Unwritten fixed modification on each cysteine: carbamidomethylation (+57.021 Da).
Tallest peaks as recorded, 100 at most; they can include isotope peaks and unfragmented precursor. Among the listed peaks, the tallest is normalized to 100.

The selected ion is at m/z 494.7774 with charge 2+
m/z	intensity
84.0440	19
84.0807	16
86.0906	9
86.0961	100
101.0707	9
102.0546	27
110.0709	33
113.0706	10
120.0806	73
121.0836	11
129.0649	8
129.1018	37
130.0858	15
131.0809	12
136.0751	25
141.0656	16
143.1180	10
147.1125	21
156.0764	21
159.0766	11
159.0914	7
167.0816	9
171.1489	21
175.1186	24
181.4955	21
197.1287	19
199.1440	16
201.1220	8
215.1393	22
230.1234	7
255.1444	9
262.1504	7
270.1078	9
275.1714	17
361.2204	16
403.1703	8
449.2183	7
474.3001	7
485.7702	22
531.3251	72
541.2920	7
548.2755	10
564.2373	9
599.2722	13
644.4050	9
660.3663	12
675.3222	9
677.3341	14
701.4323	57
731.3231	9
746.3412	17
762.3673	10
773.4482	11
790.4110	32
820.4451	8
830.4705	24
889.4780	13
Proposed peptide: GTEGLGLVSR
Estimated confidence: 0.99
Mods: none | Molecular formula: C41H73N13O15 | Error: +5.4 ppm | Bonds covered: 8 of 9 | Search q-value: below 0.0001 | From protein: PHD-finger domain-containing protein (TGME49_224260, S8EU48) | Organism: Toxoplasma gondii
Annotated peaks:
| m/z | ion |
|---|---|
| 84.0440 | imm. E-H2O |
| 86.0961 | imm. L/I |
| 102.0546 | imm. E |
| 131.0809 | a2 |
| 141.0656 | b2-H2O |
| 159.0766 | b2 |
| 175.1186 | y1 |
| 262.1504 | y2 |
| 270.1078 | b3-H2O |
| 361.2204 | y3 |
| 474.3001 | y4 |
| 485.7702 | precursor-H2O(2+) |
| 531.3251 | y5 |
| 644.4050 | y6 |
| 701.4323 | y7 |
| 830.4705 | y8 |

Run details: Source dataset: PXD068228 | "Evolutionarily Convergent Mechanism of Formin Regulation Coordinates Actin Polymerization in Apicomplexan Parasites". Source organism: Toxoplasma gondii ME49. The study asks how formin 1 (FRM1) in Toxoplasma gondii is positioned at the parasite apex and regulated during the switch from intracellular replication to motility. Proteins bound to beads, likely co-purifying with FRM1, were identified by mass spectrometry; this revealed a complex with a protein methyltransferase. Recorded for this sample: strain: ME49; extract: in-gel tryptic digest. The enzyme used for digestion was trypsin. The measurements were made on Orbitrap Eclipse.